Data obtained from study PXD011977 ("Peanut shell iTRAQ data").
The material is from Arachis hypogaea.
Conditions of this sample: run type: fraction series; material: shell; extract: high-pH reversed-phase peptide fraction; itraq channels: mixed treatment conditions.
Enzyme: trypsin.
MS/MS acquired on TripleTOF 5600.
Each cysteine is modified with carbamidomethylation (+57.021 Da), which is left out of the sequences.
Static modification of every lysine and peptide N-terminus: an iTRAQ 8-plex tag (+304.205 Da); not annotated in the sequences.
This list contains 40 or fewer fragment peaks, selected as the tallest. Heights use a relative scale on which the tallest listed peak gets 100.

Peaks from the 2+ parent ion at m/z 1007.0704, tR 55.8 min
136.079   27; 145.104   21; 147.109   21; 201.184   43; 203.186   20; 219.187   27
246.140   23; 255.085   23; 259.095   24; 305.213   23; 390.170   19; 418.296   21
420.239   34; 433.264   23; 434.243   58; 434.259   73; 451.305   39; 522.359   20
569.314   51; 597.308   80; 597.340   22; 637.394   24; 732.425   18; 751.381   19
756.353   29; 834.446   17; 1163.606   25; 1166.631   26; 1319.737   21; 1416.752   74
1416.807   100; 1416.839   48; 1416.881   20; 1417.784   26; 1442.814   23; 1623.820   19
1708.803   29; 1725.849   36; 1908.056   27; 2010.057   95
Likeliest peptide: EYPGYNFIGLIIGPR
Certainty: 90%
Next best: none
Calculated mass: 2012.1038 Da | Backbone bonds with an ion: 4 of 14 | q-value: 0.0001
Fragment ions:
| m/z | ion |
|---|---|
| 305.213 | whole tag |
| 434.259 | b1 |
| 569.314 | a2 |
| 597.308 | b2 |
| 751.381 | b4 |
| 1319.737 | y12 |
| 1416.807 | y13 |